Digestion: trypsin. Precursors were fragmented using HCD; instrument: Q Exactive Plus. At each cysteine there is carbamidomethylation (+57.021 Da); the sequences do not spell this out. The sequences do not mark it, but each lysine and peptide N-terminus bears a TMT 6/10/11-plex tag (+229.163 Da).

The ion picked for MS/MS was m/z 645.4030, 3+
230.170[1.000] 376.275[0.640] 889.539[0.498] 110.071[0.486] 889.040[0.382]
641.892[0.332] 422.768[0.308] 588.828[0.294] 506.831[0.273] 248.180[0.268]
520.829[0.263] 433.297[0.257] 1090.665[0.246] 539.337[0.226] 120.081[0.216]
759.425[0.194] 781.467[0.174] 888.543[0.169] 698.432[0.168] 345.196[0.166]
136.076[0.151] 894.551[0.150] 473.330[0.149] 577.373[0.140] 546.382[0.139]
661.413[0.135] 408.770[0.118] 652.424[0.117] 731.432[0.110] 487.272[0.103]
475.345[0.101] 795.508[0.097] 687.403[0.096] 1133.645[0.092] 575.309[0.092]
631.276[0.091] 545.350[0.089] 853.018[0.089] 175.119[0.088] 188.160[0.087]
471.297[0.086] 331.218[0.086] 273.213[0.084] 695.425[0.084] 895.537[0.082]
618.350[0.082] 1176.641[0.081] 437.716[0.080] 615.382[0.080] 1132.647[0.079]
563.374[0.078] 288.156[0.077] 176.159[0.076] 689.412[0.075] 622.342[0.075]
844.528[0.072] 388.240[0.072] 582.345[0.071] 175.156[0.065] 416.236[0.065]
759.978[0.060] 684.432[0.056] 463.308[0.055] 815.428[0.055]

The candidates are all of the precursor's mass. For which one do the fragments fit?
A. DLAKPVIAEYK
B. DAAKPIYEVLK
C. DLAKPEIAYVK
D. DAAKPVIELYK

(D)
b and y ion matches: 5 for A, 10 for B, 4 for C and 18 for D.

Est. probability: 99%
Annotated peaks: 136.076 imm. Y, 230.170 whole tag, 345.196 b1, 376.275 y1, 388.240 a2, 416.236 b2, 422.768 b4++, 471.297 b5++, 487.272 b3, 520.829 b6++, 539.337 y2, 577.373 b7++, 641.892 b8++, 652.424 y3, 698.432 b9++, 759.978 y9++, 781.467 y4, 795.508 y10++, 844.528 b4, 894.551 y5, 1090.665 y7